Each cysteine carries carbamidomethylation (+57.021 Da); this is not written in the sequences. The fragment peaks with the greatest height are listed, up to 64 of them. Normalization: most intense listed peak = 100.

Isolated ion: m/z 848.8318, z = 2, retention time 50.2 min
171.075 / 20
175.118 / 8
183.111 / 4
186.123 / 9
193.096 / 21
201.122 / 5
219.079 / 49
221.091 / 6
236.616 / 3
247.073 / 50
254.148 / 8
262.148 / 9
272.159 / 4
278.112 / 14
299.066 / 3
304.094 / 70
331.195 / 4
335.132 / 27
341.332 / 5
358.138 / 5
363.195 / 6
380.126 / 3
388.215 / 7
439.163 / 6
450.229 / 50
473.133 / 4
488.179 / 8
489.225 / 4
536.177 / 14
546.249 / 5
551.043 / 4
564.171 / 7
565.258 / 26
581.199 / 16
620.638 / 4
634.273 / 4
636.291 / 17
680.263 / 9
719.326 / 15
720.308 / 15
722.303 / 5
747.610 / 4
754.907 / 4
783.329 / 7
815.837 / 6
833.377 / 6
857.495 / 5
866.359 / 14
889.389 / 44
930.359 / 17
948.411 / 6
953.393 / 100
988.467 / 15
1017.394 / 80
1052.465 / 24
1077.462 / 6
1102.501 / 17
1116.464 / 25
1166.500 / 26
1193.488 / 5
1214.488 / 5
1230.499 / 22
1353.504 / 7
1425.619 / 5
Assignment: DMGYNVSM(ox)M(ox)ADSTSR (very strong, 99%)
PTMs: oxidation on M8 and oxidation on M9; Calculated mass: 1695.6539 Da; Precursor mass error: -2.8 ppm; Share of listed intensity explained: 71%; Observed mass: 1695.649 Da; Order not fixed by the main ion series: D1-M2
Assignments: 175.118 = y1, 193.096 = int. GY-CO, 219.079 = a2, 221.091 = int. GY, 247.073 = b2, 262.148 = y2, 278.112 = int. YN, 304.094 = b3, 335.132 = int. GYN, 363.195 = y3, 450.229 = y4, 564.171 = b5-NH3, 565.258 = y5, 581.199 = b5, 636.291 = y6, 680.263 = b6, 719.326 = y7-CH4SO, 783.329 = y7, 866.359 = y8-CH4SO, 930.359 = y8, 953.393 = y9-CH4SO, 1017.394 = y9, 1052.465 = y10-CH4SO, 1116.464 = y10, 1166.500 = y11-CH4SO, 1230.499 = y11

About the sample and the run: Digested with trypsin. Which instrument and fragmentation? Q Exactive and HCD.